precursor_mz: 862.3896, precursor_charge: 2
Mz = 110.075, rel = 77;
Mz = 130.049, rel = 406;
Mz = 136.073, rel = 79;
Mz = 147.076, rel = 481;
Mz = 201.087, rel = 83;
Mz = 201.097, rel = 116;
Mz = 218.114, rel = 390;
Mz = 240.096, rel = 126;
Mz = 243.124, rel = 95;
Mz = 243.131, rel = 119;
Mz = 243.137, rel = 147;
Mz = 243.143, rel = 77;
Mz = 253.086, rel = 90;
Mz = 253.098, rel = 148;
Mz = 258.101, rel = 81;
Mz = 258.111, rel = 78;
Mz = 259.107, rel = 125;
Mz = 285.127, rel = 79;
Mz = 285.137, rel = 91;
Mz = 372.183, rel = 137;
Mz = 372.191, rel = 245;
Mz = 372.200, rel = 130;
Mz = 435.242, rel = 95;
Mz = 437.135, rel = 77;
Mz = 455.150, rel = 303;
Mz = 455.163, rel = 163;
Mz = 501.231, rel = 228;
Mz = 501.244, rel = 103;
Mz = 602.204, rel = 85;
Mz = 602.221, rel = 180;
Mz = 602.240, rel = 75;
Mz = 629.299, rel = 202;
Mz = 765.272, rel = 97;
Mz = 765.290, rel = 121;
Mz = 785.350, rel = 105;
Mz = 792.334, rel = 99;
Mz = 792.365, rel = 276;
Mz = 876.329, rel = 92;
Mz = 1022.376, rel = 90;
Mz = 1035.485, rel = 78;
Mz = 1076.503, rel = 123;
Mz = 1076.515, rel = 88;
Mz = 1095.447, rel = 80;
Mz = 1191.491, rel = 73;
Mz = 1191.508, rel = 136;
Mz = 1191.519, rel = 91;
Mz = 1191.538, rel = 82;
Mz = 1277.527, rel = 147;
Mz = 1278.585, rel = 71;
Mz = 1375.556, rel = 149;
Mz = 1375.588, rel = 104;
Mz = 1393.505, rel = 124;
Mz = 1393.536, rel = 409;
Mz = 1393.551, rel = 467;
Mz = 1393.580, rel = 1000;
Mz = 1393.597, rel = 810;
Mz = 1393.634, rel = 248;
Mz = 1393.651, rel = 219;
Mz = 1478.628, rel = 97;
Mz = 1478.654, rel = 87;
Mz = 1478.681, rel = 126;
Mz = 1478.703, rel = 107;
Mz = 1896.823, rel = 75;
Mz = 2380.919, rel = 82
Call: (pyro)-QFLEQYFHDSDLAQ
Confidence: 0.99
Explained intensity: 41%
Cleavages seen: 12 of 13
Organism: Homo sapiens
Residues whose order the peaks leave open: Q1-F2
Ion assignments: 130.049 = y1-NH3 | 136.073 = Imm-Y | 147.076 = y1 | 201.087 = y2-NH3 | 218.114 = y2 | 259.107 = b2 | 372.191 = b3 | 455.150 = int HDSD | 501.231 = b4 | 629.299 = b5 | 785.350 = y7 | 792.365 = b6 | 1076.503 = b8 | 1095.447 = y9 | 1191.508 = b9 | 1278.585 = b10 | 1375.556 = b11-H2O | 1393.580 = b11

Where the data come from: The sample was taken from Homo sapiens. The sample: run type: fraction series; strain: IHW09004; material: HLA-homozygous B lymphoblastoid cells; medium: RPMI with 15% fetal bovine serum and sodium pyruvate; extract: HLA-DQ-bound peptides (SPVL3 antibody affinity eluate); fraction: RP-HPLC fraction 23. Keep in mind that nobody digested this sample with a protease before measuring it. Instrument: TripleTOF 5600.